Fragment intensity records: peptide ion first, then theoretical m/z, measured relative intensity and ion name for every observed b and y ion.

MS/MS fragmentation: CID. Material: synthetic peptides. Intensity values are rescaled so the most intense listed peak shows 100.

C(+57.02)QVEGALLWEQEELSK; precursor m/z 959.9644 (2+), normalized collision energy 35
289.096 5 b2+
347.229 3 y3+
388.165 10 b3+
476.271 5 y4+
517.208 8 b4+
574.229 1 b5+
581.293 4 y9++
605.314 7 y5+
637.835 1 y10++
645.266 7 b6+
673.354 1 y11++
733.373 13 y6+
758.350 19 b7+
766.386 1 y13++
815.920 2 y14++
862.415 45 y7+
871.434 35 b8+
879.949 1 y15++
1048.495 100 y8+
1057.514 20 b9+
1161.579 64 y9+
1186.556 8 b10+
1274.663 40 y10+
1314.615 4 b11+
1345.700 8 y11+
1402.721 33 y12+
1443.657 4 b12+
1531.764 22 y13+
1572.700 4 b13+
1630.832 12 y14+
1685.784 5 b14+
1758.891 1 y15+
1772.816 3 b15+

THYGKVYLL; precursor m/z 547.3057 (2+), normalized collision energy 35
230.103 1 b4++
239.114 56 b2+
245.186 6 y2+
294.150 1 b5++
343.685 1 b6++
346.721 1 y6++
402.177 27 b3+
408.249 2 y3+
425.216 3 b7++
428.252 1 y7++
459.199 5 b4+
481.758 79 b8++
496.782 21 y8++
587.294 5 b5+
635.413 1 y5+
686.362 11 b6+
692.434 30 y6+
849.425 13 b7+
855.497 100 y7+
962.509 6 b8+
992.556 1 y8+

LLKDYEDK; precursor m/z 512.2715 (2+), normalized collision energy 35
147.113 2 y1+
227.175 12 b2+
262.140 36 y2+
317.184 1 b5++
335.140 1 y5++
355.270 2 b3+
381.705 1 b6++
391.182 15 y3+
399.187 48 y6++
439.219 1 b7++
455.729 21 y7++
470.297 17 b4+
554.246 22 y4+
633.361 3 b5+
669.273 46 y5+
762.403 46 b6+
797.368 100 y6+
877.430 16 b7+
910.452 8 y7+

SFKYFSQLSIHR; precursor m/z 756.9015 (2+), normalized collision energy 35
235.108 1 b2+
312.178 15 y2+
363.203 8 b3+
377.222 1 y6++
420.738 1 y7++
425.262 13 y3+
494.272 3 y8++
501.258 1 b8++
512.294 41 y4+
526.266 42 b4+
575.804 10 y9++
601.316 1 b10++
625.378 26 y5+
639.851 79 y10++
669.846 1 b11++
673.334 28 b5+
713.385 12 y11++
753.437 1 y6+
760.366 1 b6+
840.469 58 y7+
888.425 7 b7+
987.537 100 y8+
1001.509 14 b8+
1088.541 7 b9+
1150.600 80 y9+
1201.625 10 b10+
1278.695 4 y10+
1338.684 15 b11+

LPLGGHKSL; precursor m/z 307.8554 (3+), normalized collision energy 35
110.071 1 H immonium
132.102 1 y1+
211.144 3 b2+
219.134 1 y2+
242.648 1 y4++
288.169 1 b6++
299.669 1 y6++
324.228 1 b3+
347.229 1 y3+
352.216 1 b7++
356.211 13 y7++
381.250 1 b4+
395.732 4 b8++
404.737 100 y8++
438.271 1 b5+
484.288 1 y4+
541.309 1 y5+
575.330 1 b6+
598.331 1 y6+
711.415 1 y7+